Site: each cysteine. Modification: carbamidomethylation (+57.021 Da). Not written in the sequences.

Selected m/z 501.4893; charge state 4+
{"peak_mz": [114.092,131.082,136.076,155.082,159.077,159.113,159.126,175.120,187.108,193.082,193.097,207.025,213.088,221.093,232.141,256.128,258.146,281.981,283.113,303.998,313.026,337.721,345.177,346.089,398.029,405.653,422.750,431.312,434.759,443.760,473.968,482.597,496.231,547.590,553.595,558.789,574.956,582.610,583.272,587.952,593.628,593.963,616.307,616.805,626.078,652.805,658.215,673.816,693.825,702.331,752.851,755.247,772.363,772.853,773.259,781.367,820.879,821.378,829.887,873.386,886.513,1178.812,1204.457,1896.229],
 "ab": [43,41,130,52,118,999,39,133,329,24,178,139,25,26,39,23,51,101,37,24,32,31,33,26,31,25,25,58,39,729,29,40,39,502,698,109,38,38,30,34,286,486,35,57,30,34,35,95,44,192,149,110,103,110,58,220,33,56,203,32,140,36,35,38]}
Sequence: SVASPGTGDDDDPDKDKKR
Confidence: very strong
Molecular formula: C80H131N25O35; Precursor mass error: +2.1 ppm; Protein match: Homeobox protein Meis2 (MEIS2, O14770); Residues: 258-276; Protein's organism: Homo sapiens; Order not fixed by the main ion series: S1-V2, P13-D14, K15-D16
Identified fragments:
| m/z | ion |
|---|---|
| 159.11 | a(2) |
| 443.76 | y(7)++ |
| 553.60 | y(15)+++ |
| 187.11 | b(2) |
| 781.37 | y(14)++ |
| 829.89 | y(15)++ |
| 702.33 | y(12)++ |
| 752.85 | y(13)++ |
| 886.51 | y(7) |
| 175.12 | y(1) |
| 159.08 | internal AS |
| 772.85 | y(14)-NH3++ |
| 558.79 | y(9)++ |
| 673.82 | y(11)++ |
| 431.31 | y(3) |
| 821.38 | y(15)-NH3++ |
| 155.08 | internal PG |
| 258.15 | b(3) |
| 131.08 | internal AS-CO |
| 434.76 | y(7)-H2O++ |
| 582.61 | y(16)+++ |
| 616.31 | y(10)++ |
| 820.88 | y(15)-H2O++ |
| 345.18 | b(4) |
| 337.72 | y(5)++ |
| 346.09 | internal DDD |
| 213.09 | internal DP |
| 256.13 | internal ASP |

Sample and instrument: Derived from Homo sapiens. Precursor fragmentation: HCD.